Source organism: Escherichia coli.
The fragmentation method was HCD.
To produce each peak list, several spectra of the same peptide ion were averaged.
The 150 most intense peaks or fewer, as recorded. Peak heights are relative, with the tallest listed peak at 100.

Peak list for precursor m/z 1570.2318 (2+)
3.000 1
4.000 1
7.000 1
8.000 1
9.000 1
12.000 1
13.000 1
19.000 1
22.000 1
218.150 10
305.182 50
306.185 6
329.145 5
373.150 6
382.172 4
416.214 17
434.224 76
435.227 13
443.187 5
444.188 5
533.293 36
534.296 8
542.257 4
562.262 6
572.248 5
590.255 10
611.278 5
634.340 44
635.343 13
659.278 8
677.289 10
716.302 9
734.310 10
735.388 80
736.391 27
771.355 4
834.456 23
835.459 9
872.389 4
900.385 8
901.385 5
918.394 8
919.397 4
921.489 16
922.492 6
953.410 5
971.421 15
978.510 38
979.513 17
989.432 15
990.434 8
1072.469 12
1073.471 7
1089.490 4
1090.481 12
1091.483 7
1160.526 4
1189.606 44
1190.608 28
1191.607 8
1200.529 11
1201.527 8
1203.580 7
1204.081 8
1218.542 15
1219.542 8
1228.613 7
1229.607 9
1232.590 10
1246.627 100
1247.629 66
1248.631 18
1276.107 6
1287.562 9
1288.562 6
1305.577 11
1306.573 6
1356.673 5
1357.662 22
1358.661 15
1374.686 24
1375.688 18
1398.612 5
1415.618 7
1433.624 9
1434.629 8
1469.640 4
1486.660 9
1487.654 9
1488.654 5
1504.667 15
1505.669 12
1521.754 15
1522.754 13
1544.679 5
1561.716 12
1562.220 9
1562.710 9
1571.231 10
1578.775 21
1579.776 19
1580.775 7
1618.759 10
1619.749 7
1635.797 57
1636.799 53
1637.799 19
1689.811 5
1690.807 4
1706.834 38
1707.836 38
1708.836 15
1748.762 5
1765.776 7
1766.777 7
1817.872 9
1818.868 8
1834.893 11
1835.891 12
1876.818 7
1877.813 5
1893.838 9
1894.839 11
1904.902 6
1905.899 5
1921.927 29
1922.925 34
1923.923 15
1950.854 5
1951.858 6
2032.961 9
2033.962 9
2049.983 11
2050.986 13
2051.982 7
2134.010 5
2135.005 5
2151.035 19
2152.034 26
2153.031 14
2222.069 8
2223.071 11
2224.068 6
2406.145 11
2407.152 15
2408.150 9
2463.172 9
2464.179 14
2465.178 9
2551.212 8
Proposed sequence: AEQGGFSGPSATQSQAGGFQGPNGSVTTVESAK (99%)
From protein: Protein YgiW (ygiW, P0ADU5); Position in protein: 21-53; Species: Escherichia coli; Order not shown by the fragments: A1-Q3, P9-S10, P22-N23, A32-K33
Peaks accounted for:
218.150 → y2+ +AK
305.182 → y3+ +S
434.224 → y4+ +E
533.293 → y5+ +V
634.340 → y6+ +T
735.388 → y7+ +T
834.456 → y8+ +V
921.489 → y9+ +S
978.510 → y10+ +G
1189.606 → y12+ +PN
1246.627 → y13+ +G
1374.686 → y14+ +Q
1521.754 → y15+ +F
1578.775 → y16+ +G
1635.797 → y17+ +G
1706.834 → y18+ +A
1834.893 → y19+ +Q
1921.927 → y20+ +S
2049.983 → y21+ +Q
2151.035 → y22+ +T
2222.069 → y23+ +A
2406.145 → y25+ +PS
1203.580 → y25++
2463.172 → y26+ +G
329.145 → b3+ +AEQ
443.187 → b5+ +GG
590.255 → b6+ +F
677.289 → b7+ +S
734.310 → b8+ +G
918.394 → b10+ +PS
989.432 → b11+ +A
1090.481 → b12+ +T
1218.542 → b13+ +Q
1305.577 → b14+ +S
1433.624 → b15+ +Q
1504.667 → b16+ +A
1765.776 → b19+ +GGF
1893.838 → b20+ +Q
1950.854 → b21+ +G
416.214 → y4-H2O+
1228.613 → y13-H2O+
1229.607 → y13-NH3+
1356.673 → y14-H2O+
1357.662 → y14-NH3+
1689.811 → y18-NH3+
1817.872 → y19-NH3+
1904.902 → y20-NH3+
2032.961 → y21-NH3+
2134.010 → y22-NH3+
572.248 → b6-H2O+
659.278 → b7-H2O+
716.302 → b8-H2O+
900.385 → b10-H2O+
971.421 → b11-H2O+
1072.469 → b12-H2O+
1200.529 → b13-H2O+
1287.562 → b14-H2O+
1415.618 → b15-H2O+
1486.660 → b16-H2O+
1748.762 → b19-NH3+
1876.818 → b20-NH3+
562.262 → a6+
306.185 → y3+ isotope
435.227 → y4+ isotope
534.296 → y5+ isotope
635.343 → y6+ isotope
736.391 → y7+ isotope
835.459 → y8+ isotope
901.385 → b10-H2O+ isotope
919.397 → b10+ isotope
922.492 → y9+ isotope
979.513 → y10+ isotope
990.434 → b11+ isotope
1073.471 → b12-H2O+ isotope
1091.483 → b12+ isotope
1190.608 → y12+ isotope
1191.607 → y12+ 2nd isotope
1201.527 → b13-H2O+ isotope
1204.081 → y25++ isotope
1219.542 → b13+ isotope
1247.629 → y13+ isotope
1248.631 → y13+ 2nd isotope
1288.562 → b14-H2O+ isotope
1306.573 → b14+ isotope
1358.661 → y14-NH3+ isotope
1375.688 → y14+ isotope
1434.629 → b15+ isotope
1487.654 → b16-H2O+ isotope
1488.654 → b16-H2O+ 2nd isotope
1505.669 → b16+ isotope
1522.754 → y15+ isotope
1579.776 → y16+ isotope
1580.775 → y16+ 2nd isotope
1636.799 → y17+ isotope
1637.799 → y17+ 2nd isotope
1690.807 → y18-NH3+ isotope
1707.836 → y18+ isotope
1708.836 → y18+ 2nd isotope
1766.777 → b19+ isotope
1818.868 → y19-NH3+ isotope
1835.891 → y19+ isotope
1877.813 → b20-NH3+ isotope
1894.839 → b20+ isotope
1905.899 → y20-NH3+ isotope
1922.925 → y20+ isotope
1923.923 → y20+ 2nd isotope
1951.858 → b21+ isotope
2033.962 → y21-NH3+ isotope
2050.986 → y21+ isotope
2051.982 → y21+ 2nd isotope
2135.005 → y22-NH3+ isotope
2152.034 → y22+ isotope
2153.031 → y22+ 2nd isotope
2223.071 → y23+ isotope
2224.068 → y23+ 2nd isotope
2407.152 → y25+ isotope
2408.150 → y25+ 2nd isotope
2464.179 → y26+ isotope
2465.178 → y26+ 2nd isotope